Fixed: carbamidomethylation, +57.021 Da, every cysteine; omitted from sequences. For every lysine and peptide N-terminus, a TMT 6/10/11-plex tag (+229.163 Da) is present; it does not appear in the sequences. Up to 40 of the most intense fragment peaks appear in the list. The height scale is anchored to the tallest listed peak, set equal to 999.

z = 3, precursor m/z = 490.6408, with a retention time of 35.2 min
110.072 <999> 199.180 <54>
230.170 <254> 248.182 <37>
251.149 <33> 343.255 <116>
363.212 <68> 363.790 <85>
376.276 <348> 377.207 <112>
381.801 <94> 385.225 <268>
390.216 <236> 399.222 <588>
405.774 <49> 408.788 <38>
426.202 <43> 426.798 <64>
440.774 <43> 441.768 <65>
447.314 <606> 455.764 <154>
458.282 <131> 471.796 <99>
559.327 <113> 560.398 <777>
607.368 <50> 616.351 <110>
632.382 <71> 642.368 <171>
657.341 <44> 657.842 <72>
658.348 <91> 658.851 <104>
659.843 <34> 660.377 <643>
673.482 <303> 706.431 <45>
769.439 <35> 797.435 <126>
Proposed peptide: LDTTHLLAK
Confidence in the match: 0.99
Formula: C61[13C]8H118N14[15N]2O18
Precursor error: -0.9 ppm
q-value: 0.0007
Protein: Epimerase family protein SDR39U1 (Sdr39u1, Q5M8N4)
Residues: 83-91
Measured neutral mass: 1468.901 Da
Order taken from the database: none
Assigned peaks:
376.276,y1
447.314,y2
560.398,y3
673.482,y4
405.774,y5++
343.255,b1
458.282,b2
559.327,b3
660.377,b4
797.435,b5
399.222,b5++
455.764,b6++
642.368,b4-H2O
390.216,b5-H2O++
632.382,a4
769.439,a5
251.149,int. HL
110.072,Imm-H
230.170,tag ion

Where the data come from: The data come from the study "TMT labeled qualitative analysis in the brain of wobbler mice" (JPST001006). Material from Mus musculus was analysed. Sample details: material: brain; tmt mix: wobbler and wild type; fraction: 5. Enzymatic digestion was performed using trypsin. These spectra were measured on Q Exactive.